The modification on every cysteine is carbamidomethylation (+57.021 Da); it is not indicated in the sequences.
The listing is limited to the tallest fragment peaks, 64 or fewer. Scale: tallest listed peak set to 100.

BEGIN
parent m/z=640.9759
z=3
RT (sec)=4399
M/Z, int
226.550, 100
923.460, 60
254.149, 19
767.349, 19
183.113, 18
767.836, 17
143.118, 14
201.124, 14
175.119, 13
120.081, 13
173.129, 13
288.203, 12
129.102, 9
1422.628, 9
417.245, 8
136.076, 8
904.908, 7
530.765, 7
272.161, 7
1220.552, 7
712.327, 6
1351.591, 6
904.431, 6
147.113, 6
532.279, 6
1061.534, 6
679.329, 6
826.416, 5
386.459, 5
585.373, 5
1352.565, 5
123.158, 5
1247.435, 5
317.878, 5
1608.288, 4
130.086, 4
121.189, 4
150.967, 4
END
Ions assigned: 175.119 y1, 288.203 y2, 417.245 y3, 532.279 y4, 826.416 y6, 923.460 y7, 530.765 y8++, 1220.552 y9, 1351.591 y10, 1422.628 y11, 201.124 b2, 272.161 b3, 183.113 b2-H2O, 254.149 b3-H2O, 173.129 a2, 120.081 immonium F
Ranking: {"LSAVQAMCHPFFDELR": "99%"}
PTMs: only the fixed ones; Matched intensity: 47%; Backbone bonds with an ion: 12 of 15; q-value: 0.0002; Measured neutral mass: 1919.906 Da

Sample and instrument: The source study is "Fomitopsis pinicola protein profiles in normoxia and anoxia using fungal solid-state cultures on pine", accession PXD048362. The sample under study is from Fomitopsis pinicola. Proteins were proteolysed with trypsin. The instrument in this experiment was Orbitrap Exploris 480.